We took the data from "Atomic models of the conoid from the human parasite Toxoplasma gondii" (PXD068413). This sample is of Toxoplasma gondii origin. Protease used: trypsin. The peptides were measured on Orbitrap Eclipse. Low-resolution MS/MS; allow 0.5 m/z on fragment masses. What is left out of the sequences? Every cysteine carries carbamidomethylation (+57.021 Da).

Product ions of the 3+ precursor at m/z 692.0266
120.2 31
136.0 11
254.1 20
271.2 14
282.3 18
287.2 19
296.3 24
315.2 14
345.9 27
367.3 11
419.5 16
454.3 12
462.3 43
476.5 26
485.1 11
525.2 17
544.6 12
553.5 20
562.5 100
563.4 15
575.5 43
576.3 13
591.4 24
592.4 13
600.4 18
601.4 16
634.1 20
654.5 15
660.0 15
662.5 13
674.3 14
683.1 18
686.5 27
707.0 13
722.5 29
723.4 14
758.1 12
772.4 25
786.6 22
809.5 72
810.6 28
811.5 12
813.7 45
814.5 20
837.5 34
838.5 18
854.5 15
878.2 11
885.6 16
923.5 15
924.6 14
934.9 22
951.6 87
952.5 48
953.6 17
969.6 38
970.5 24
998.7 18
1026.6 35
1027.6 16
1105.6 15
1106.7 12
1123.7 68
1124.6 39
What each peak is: 462.3 y4 | 575.5 y5 +L | 722.5 y6 +F | 809.5 y7 +S | 969.6 y8 +C | 1026.6 y9 +G | 1123.7 y10 +P | 562.5 y10²⁺ | 254.1 b2 +RP | 591.4 b5 +HSI | 296.3 b5²⁺ | 345.9 b6²⁺ +V | 837.5 b7 +F | 419.5 b7²⁺ | 951.6 b8 +N | 476.5 b8²⁺ | 525.2 b9²⁺ +P | 1105.6 b10 +G | 662.5 a6 | 553.5 b10²⁺ or y10-H2O²⁺ | 120.2 Imm-F | 576.3 y5+i | 723.4 y6+i | 810.6 y7+i | 838.5 b7+i | 952.5 b8+i | 970.5 y8+i | 1027.6 y9+i | 1106.7 b10+i | 1124.6 y10+i
Suggested sequence: RPHSIVFNPGCSFLSVTR 99%
Molecular formula: C92H144N28O25S
Mass error: +0.1 ppm
Precursor neutral mass: 2073.058 Da
Order not shown by the fragments: R1-P2, H3-I5, S15-R18